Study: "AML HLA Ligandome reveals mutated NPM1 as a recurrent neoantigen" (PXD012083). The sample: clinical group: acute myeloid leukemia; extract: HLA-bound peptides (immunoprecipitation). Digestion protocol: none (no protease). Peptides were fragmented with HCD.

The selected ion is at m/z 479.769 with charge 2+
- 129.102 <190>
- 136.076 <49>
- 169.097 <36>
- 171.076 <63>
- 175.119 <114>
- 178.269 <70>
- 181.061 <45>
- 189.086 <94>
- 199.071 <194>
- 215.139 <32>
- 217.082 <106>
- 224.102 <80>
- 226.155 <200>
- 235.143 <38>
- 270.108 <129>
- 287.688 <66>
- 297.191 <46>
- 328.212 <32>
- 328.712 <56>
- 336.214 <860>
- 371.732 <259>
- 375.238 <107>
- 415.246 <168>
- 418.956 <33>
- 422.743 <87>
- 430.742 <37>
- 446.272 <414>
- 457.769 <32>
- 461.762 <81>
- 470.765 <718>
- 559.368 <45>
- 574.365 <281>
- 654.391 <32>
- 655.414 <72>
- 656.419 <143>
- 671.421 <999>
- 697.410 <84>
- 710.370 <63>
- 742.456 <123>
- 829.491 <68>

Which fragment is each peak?
175.119 (y1 +R), 375.238 (y3 +SL), 446.272 (y4 +A), 574.365 (y5 +K), 287.688 (y5^2), 671.421 (y6 +P), 336.214 (y6^2), 742.456 (y7 +A), 371.732 (y7^2), 829.491 (y8 +S), 415.246 (y8^2), 217.082 (b2 +ES), 654.391 (y6-NH3), 199.071 (b2-H2O), 270.108 (b3-H2O), 189.086 (a2), 470.765 (precursor-H2O^2), 169.097 (AP internal), 226.155 (PK internal), 297.191 (APK internal)

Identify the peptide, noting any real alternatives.
#1 ESAPKASLR: firm

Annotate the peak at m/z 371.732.
The peak at m/z 371.732 is assigned to y7^2, which represents the last 7 residues (APKASLR), charge 2+.

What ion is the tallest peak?
Identity of m/z 671.421: y6 - the last 6 residues (PKASLR), charge 1+.

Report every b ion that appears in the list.
b2.

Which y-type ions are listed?
y1, y3, y4, y5, y6, y7 and y8.